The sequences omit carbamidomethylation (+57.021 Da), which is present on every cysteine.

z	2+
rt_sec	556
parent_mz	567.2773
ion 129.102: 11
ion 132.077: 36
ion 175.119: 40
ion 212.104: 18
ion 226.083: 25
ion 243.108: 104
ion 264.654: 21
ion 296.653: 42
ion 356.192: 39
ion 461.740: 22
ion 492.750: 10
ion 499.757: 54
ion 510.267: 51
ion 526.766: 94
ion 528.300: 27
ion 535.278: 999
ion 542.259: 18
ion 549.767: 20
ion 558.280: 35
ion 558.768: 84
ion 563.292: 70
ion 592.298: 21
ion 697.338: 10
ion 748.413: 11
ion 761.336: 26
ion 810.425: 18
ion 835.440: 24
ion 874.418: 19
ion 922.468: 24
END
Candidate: NQLADM(ox)NRR
Match confidence: secure
Formula: C43H76N18O16S | Theoretical neutral mass: 1132.5407 Da | Precursor mass error: -0.6 ppm | Matched intensity: 74% | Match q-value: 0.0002 | From protein: Paramyosin (100114679, A0A7M7H8N9) | Position in protein: 442-450 | Protein's organism: Nasonia vitripennis | Precursor neutral mass: 1132.540 Da
Identified fragments: 175.12 (y1), 226.08 (b2-NH3), 243.11 (b2), 264.65 (y4-CH4SO(2+)), 296.65 (y4(2+)), 356.19 (b3), 528.30 (y4-CH4SO), 535.28 (prec-CH4SO(2+)), 542.26 (b5), 558.77 (prec-NH3(2+)), 592.30 (y4), 761.34 (y6-NH3), 874.42 (y7-NH3)

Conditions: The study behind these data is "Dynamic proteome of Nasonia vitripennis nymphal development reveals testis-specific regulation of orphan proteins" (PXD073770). The sample originates from Nasonia vitripennis. Digested with trypsin. What were the spectra measured on? Q Exactive HF.